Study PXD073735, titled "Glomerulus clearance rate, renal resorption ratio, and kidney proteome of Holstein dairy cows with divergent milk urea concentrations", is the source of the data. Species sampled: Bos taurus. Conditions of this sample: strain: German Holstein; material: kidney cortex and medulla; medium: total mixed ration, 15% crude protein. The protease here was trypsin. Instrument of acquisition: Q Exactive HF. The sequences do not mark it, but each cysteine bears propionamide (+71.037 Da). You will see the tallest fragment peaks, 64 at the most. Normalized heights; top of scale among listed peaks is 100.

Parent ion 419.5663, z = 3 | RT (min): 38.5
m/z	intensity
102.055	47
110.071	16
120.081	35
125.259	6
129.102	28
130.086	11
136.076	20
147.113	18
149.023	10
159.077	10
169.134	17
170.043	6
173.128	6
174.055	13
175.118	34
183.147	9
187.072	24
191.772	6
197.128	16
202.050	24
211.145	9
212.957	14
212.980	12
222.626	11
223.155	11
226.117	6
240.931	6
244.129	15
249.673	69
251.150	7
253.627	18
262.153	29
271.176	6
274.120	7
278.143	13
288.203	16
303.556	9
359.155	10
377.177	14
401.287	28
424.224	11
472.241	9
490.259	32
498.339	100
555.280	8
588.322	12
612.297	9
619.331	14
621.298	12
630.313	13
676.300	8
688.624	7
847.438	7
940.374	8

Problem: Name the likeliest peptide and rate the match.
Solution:
1. KDDITGEPLIR [0.99]

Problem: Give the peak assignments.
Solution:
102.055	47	immonium E
110.071	16	?
120.081	35	?
125.259	6	?
129.102	28	?
130.086	11	?
136.076	20	?
147.113	18	?
149.023	10	?
159.077	10	?
169.134	17	?
170.043	6	?
173.128	6	?
174.055	13	?
175.118	34	y1
183.147	9	?
187.072	24	?
191.772	6	?
197.128	16	?
202.050	24	?
211.145	9	?
212.957	14	?
212.980	12	?
222.626	11	?
223.155	11	?
226.117	6	b2-H2O
240.931	6	?
244.129	15	b2
249.673	69	y4(2+)
251.150	7	?
253.627	18	?
262.153	29	?
271.176	6	y2-NH3
274.120	7	?
278.143	13	b5-H2O(2+)
288.203	16	y2
303.556	9	?
359.155	10	b3
377.177	14	?
401.287	28	y3
424.224	11	?
472.241	9	b4
490.259	32	?
498.339	100	y4
555.280	8	b5-H2O
588.322	12	?
612.297	9	b6-H2O
619.331	14	?
621.298	12	?
630.313	13	b6
676.300	8	?
688.624	7	?
847.438	7	?
940.374	8	?

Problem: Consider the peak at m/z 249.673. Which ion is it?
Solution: m/z 249.673 = y4(2+); the last 4 residues (PLIR), charge 2+.

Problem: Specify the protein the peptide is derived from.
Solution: Adenylate kinase 2, mitochondrial (AK2, P08166), residues 166 to 176.